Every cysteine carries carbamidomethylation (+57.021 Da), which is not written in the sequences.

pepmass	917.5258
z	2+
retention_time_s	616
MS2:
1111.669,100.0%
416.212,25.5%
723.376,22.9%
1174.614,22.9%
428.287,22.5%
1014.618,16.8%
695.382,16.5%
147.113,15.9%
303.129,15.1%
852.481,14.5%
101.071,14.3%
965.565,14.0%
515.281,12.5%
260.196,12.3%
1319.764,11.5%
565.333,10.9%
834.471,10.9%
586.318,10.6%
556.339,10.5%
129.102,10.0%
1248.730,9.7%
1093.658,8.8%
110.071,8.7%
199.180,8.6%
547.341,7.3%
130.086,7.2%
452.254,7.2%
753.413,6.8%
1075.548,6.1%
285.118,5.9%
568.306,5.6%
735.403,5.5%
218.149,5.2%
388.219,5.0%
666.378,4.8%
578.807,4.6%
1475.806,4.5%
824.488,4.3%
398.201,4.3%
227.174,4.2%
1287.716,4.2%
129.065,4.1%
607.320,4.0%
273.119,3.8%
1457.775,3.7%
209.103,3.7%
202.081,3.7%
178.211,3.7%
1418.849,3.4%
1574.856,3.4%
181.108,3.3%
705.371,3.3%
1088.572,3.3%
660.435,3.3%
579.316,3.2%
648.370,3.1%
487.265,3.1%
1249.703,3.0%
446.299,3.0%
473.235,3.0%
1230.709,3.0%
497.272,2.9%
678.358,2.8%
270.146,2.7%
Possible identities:
- SSQLVAHPPGTVITSVIK (99%)
Mods: none
Theoretical neutral mass: 1833.0360 Da
Error: +0.6 ppm
Share of listed intensity explained: 77%
Order not fixed by the main ion series: S1-Q3, P9-T11, S15-V16
Matched peaks: y1 = 147.113, y2 = 260.196, y4 = 446.299, y5 = 547.341, y6 = 660.435, y10 = 1014.618, y11 = 1111.669, y11²⁺ = 556.339, y12 = 1248.730, y13 = 1319.764, y14 = 1418.849, b3 = 303.129, b4 = 416.212, b5 = 515.281, b6 = 586.318, b7 = 723.376, b11 = 1075.548, b12 = 1174.614, b13 = 1287.716, b16 = 1574.856, y1-H2O = 129.102, y1-NH3 = 130.086, y4-H2O = 428.287, y11-H2O = 1093.658, y12-H2O = 1230.709, b3-H2O = 285.118, b4-H2O = 398.201, b5-H2O = 497.272, b6-H2O = 568.306, b7-H2O = 705.371, b12-H2O²⁺ = 578.807, b15-H2O = 1457.775, a4 = 388.219, a7 = 695.382, int. AH-CO = 181.108, int. AH = 209.103, int. PPGTVI = 565.333, imm Q = 101.071, imm H = 110.071

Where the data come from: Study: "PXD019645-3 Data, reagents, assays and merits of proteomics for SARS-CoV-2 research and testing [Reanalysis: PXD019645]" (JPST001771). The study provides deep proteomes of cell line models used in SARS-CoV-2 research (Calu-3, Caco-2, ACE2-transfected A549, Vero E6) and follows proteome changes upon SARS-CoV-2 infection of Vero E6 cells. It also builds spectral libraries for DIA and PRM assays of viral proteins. Digested with trypsin. Analysis was carried out on Orbitrap Fusion Lumos.